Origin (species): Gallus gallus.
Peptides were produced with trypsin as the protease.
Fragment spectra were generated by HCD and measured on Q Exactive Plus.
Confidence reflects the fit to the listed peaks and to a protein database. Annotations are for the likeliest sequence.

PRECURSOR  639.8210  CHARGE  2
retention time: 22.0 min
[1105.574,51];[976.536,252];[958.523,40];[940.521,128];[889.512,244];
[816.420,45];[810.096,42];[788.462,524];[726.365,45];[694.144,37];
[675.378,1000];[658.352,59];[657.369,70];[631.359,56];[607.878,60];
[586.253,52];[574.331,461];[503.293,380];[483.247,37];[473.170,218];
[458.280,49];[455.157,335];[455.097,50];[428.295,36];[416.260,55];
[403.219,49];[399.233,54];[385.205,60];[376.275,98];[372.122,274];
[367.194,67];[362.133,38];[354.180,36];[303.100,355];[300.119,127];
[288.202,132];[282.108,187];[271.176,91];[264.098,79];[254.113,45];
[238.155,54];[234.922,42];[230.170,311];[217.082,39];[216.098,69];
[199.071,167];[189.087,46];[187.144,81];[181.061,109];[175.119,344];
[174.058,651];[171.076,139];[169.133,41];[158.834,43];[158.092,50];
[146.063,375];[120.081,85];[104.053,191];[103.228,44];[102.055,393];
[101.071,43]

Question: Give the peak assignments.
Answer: 675.378 y6, 174.058 b1, 788.462 y7, 574.331 y5, 102.055 imm(E), 503.293 y4, 146.063 a1, 303.100 b2, 175.119 y1, 372.122 b3-H2O, 976.536 y9, 889.512 y8, 473.170 b4-H2O, 104.053 imm(M), 199.071 internal-ES-H2O, 171.076 internal-ST-H2O, 288.202 y2, 271.176 y2-NH3, 657.369 y6-H2O, 216.098 internal-SQ, 658.352 y6-NH3, 416.260 y3, 399.233 y3-NH3, 586.253 b5-H2O, 1105.574 y10, 158.092 y1-NH3, 403.219 internal-STLT, 189.087 internal-ST, 101.071 imm(Q), 958.523 y9-H2O, 217.082 internal-ES, 362.133 a3

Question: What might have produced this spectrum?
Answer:
1. (ac)-MESTLTASQIR [99%]

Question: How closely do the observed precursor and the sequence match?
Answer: The computed m/z is 639.8216; the error is therefore -0.9 ppm.

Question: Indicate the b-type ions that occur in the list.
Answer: b1 and b2.